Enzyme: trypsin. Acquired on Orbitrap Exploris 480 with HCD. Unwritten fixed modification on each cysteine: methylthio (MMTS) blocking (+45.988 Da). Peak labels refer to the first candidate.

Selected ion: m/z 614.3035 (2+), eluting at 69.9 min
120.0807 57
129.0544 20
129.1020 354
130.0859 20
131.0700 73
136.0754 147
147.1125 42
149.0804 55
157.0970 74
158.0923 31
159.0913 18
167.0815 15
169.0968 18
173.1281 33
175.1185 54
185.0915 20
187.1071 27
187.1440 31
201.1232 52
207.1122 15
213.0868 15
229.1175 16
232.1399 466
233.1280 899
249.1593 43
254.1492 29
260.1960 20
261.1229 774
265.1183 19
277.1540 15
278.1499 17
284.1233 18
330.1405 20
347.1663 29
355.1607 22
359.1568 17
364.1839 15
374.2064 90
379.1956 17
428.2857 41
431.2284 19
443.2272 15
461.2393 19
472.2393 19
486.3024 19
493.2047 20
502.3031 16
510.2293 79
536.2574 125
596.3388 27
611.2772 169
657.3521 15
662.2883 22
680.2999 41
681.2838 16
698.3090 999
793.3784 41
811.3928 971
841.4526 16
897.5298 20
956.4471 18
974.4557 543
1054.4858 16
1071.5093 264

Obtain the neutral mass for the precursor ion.
1226.592 Da, the result of (m/z minus 1.00728) times 2.

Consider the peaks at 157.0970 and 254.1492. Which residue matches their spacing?
Subtraction gives 97.0522, which matches the residue mass of proline (P) (97.0528).

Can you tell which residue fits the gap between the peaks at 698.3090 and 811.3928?
The residue matching the gap of 113.0838 is leucine or isoleucine (L/I), residue mass 113.0841.

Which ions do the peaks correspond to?
y1 175.1185
y2 232.1399
y3 347.1663
y4 510.2293
y5 611.2772
y6 698.3090
y7 811.3928
y8 974.4557
y9 1071.5093
y9++ 536.2574
b2 157.0970
b3 254.1492
y1-NH3 158.0923
y3-NH3 330.1405
y4-NH3 493.2047
y6-H2O 680.2999
y6-NH3 681.2838
y7-H2O 793.3784
y8-H2O 956.4471
y9-NH3 1054.4858
a2 129.1020
int IS-CO 173.1281
int IS 201.1232
int PY-CO 233.1280
int YI-CO 249.1593
int PY 261.1229
int TY 265.1183
int YI 277.1540
int YIS 364.1839
int PYI 374.2064
int PYIS 461.2393
imm(Y) 136.0754

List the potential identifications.
GVPYISTYDGR (99%)

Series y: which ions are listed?
y1, y2, y3, y4, y5, y6, y7, y8 and y9.

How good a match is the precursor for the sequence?
-0.6 ppm, based on a calculated m/z of 614.3039.

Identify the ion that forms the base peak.
m/z: 698.3090 | Ion: y6 | Description: the last 6 residues (STYDGR), charge 1+